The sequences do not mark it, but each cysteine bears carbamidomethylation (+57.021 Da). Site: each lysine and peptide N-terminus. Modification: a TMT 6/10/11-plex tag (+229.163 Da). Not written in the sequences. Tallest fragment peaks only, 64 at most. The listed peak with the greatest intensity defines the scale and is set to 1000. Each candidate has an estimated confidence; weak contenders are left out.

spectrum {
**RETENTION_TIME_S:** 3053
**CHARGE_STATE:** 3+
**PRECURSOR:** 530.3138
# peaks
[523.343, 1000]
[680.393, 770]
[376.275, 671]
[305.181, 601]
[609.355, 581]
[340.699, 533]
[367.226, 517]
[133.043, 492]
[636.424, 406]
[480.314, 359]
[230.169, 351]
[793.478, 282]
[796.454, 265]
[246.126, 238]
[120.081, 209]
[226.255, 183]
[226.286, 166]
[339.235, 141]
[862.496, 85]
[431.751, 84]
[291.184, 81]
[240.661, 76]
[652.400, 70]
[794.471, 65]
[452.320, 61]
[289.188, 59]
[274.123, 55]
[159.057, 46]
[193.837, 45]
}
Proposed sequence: HLEALCLFK [almost certain, 99%]
Chemical formula: C68[13C]8H123N15[15N]2O17S; Share of listed intensity explained: 90%; Cleavages seen: 8 of 8; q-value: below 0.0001; Protein match: Nuclear pore complex protein Nup98-Nup96 (NUP98, P52948); Observed mass: 1587.920 Da; Order not fixed by the main ion series: none
What each peak is: 376.275 [y1] | 523.343 [y2] | 636.424 [y3] | 796.454 [y4] | 367.226 [b1] | 480.314 [b2] | 240.661 [b2(2+)] | 609.355 [b3] | 305.181 [b3(2+)] | 680.393 [b4] | 340.699 [b4(2+)] | 793.478 [b5] | 339.235 [a1] | 452.320 [a2] | 652.400 [a4] | 246.126 [internal-LC-CO] | 274.123 [internal-LC] | 120.081 [imm F] | 133.043 [imm C(cam)] | 230.169 [whole tag]

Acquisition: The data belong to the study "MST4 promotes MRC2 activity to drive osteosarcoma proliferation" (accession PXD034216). Sample species: Homo sapiens. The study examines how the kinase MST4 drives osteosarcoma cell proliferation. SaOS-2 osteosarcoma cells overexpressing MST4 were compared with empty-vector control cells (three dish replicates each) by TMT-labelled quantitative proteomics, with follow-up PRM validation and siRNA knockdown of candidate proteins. Conditions of this sample: strain: SaOS-2; material: osteosarcoma cells; tmt mix: MST4 overexpression and empty vector control, three replicates each. Digestion: trypsin. The mass spectrometer used was Orbitrap Fusion, with HCD as the fragmentation method.